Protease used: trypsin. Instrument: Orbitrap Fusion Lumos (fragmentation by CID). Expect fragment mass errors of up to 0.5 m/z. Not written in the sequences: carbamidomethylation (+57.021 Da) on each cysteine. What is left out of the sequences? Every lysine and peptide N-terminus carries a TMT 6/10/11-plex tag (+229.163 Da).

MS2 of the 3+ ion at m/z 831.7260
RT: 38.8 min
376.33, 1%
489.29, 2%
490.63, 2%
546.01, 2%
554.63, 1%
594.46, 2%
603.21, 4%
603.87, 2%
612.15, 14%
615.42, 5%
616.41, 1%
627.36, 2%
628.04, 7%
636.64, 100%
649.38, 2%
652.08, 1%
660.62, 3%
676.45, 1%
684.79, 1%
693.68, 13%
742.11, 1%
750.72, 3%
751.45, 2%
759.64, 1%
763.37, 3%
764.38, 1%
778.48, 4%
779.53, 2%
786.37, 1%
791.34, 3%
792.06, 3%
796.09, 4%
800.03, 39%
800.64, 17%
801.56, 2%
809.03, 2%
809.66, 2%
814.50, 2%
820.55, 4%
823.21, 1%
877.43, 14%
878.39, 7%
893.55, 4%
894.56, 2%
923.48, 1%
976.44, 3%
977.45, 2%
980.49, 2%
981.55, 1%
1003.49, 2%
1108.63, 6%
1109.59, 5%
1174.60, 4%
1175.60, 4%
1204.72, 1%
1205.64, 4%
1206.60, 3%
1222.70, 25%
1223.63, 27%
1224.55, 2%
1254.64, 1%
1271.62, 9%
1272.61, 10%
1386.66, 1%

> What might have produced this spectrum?
1) QSGLYDSQNPPTVNNCAQDR: 99%

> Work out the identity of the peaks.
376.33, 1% unassigned
489.29, 2% unassigned
490.63, 2% unassigned
546.01, 2% unassigned
554.63, 1% unassigned
594.46, 2% unassigned
603.21, 4% unassigned
603.87, 2% unassigned
612.15, 14% b9++
615.42, 5% b4
616.41, 1% b4 M+1
627.36, 2% unassigned
628.04, 7% unassigned
636.64, 100% y11++
649.38, 2% y5
652.08, 1% unassigned
660.62, 3% b10++
676.45, 1% unassigned
684.79, 1% unassigned
693.68, 13% y12++
742.11, 1% unassigned
750.72, 3% unassigned
751.45, 2% unassigned
759.64, 1% unassigned
763.37, 3% y6
764.38, 1% y6 M+1
778.48, 4% b5
779.53, 2% b5 M+1
786.37, 1% unassigned
791.34, 3% unassigned
792.06, 3% y14-H2O++
796.09, 4% unassigned
800.03, 39% b13-H2O++
800.64, 17% unassigned
801.56, 2% unassigned
809.03, 2% unassigned
809.66, 2% unassigned
814.50, 2% unassigned
820.55, 4% unassigned
823.21, 1% unassigned
877.43, 14% y7
878.39, 7% y7 M+1
893.55, 4% b6
894.56, 2% b6 M+1
923.48, 1% unassigned
976.44, 3% y8
977.45, 2% y8 M+1
980.49, 2% unassigned
981.55, 1% unassigned
1003.49, 2% unassigned
1108.63, 6% b8
1109.59, 5% b8 M+1
1174.60, 4% y10
1175.60, 4% y10 M+1
1204.72, 1% unassigned
1205.64, 4% b9-NH3
1206.60, 3% b9-NH3 M+1
1222.70, 25% b9
1223.63, 27% unassigned
1224.55, 2% unassigned
1254.64, 1% unassigned
1271.62, 9% y11
1272.61, 10% unassigned
1386.66, 1% unassigned

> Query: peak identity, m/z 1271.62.
m/z 1271.62 is assigned as y11, that is, the last 11 residues (PPTVNNCAQDR), charge 1+.

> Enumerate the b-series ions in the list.
b4, b5, b6, b8, b9 and b10.

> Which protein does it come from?
Formin-binding protein 1 (FNBP1, Q96RU3), residues 496 to 515.